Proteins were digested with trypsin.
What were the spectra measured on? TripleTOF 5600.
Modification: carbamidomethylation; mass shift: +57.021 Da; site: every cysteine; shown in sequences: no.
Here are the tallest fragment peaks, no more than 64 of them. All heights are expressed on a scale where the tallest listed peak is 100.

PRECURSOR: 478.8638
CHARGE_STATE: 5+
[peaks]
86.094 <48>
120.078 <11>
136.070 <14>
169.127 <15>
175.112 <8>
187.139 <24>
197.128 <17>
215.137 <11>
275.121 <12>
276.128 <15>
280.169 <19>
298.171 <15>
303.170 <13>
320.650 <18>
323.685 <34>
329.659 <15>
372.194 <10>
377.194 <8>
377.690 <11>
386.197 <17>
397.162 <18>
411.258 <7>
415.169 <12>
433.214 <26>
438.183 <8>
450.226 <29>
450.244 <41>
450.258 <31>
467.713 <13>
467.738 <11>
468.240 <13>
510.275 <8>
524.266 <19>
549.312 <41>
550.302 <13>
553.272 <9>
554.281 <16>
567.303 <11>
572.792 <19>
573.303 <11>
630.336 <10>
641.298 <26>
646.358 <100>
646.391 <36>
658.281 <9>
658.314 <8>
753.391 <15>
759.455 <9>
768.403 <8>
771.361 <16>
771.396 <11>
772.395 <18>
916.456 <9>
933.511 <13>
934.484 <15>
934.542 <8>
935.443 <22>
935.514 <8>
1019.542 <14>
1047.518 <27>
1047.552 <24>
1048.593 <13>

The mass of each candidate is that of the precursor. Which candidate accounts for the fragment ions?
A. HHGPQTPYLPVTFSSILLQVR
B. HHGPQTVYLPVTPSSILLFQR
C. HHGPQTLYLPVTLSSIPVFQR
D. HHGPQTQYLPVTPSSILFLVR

Result: C, HHGPQTLYLPVTLSSIPVFQR. In terms of matched b and y ions, the counts are 3 for A, 4 for B, 15 for C and 4 for D.

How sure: 0.99
Fragment assignments: 646.358 (y5), 86.094 (imm(L/I)), 450.244 (y3), 549.312 (y4), 323.685 (y5^2+), 433.214 (y3-NH3), 1047.552 (b9), 524.266 (b9^2+), 572.792 (b10^2+), 320.650 (b6-H2O^2+), 386.197 (b7^2+), 197.128 (internal-PV), 329.659 (b6^2+), 753.391 (b7-H2O), 1019.542 (a9), 933.511 (y8), 275.121 (b2), 377.690 (b7-NH3^2+), 467.738 (b8^2+), 215.137 (internal-TL), 771.396 (b7), 120.078 (imm(F)), 759.455 (y6), 916.456 (b8-H2O), 658.314 (b6), 377.194 (b7-H2O^2+), 411.258 (internal-LPVT)